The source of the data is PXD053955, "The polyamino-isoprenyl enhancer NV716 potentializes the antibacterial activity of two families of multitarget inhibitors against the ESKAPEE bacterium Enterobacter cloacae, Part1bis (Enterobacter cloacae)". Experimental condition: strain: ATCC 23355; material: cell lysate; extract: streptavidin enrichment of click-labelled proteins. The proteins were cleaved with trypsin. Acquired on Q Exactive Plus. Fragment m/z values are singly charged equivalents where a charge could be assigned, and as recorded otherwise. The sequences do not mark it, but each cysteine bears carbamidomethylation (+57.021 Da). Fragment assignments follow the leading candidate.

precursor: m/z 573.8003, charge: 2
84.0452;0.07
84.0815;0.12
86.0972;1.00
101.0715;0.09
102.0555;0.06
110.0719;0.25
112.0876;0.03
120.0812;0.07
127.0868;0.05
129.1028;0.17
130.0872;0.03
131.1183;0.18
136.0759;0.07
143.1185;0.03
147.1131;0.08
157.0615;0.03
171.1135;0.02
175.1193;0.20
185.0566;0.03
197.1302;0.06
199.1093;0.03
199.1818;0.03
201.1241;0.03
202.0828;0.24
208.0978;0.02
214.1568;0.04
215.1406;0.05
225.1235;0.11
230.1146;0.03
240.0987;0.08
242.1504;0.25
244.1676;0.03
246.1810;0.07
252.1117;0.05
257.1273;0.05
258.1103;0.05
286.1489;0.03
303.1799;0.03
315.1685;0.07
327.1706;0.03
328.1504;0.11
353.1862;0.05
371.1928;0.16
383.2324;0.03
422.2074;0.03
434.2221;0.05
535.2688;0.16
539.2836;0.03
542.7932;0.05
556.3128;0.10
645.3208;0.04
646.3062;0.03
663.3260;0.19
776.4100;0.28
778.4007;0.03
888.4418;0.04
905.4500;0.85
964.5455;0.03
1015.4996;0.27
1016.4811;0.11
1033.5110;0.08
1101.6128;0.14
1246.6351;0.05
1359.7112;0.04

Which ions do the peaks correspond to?
175.1193 y1 | 303.1799 y2 | 434.2221 y3 | 535.2688 y4 | 663.3260 y5 | 776.4100 y6 | 905.4500 y7 | 1033.5110 y8 | 242.1504 b2 | 371.1928 b3 | 286.1489 y2-17 | 645.3208 y5-18 | 1015.4996 y8-18 | 1016.4811 y8-17 | 225.1235 b2-17 | 353.1862 b3-18 | 214.1568 a2 | 230.1146 internal QT | 240.0987 internal QE-18 | 258.1103 internal QE | 84.0452 immonium E-18 | 86.0972 immonium L/I | 101.0715 immonium Q | 102.0555 immonium E | 112.0876 immonium R-17

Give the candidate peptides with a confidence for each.
IQELQTMQR [confident, 99%]

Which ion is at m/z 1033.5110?
At m/z 1033.5110: y8, corresponding to the last 8 residues (QELQTMQR), charge 1+.

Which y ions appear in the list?
y1, y2, y3, y4, y5, y6, y7 and y8.

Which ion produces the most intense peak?
The signal at m/z 86.0972 corresponds to immonium L/I, namely the immonium ion of leucine or isoleucine.

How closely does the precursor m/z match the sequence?
theoretical_mz=573.8004; error=-0.2 ppm.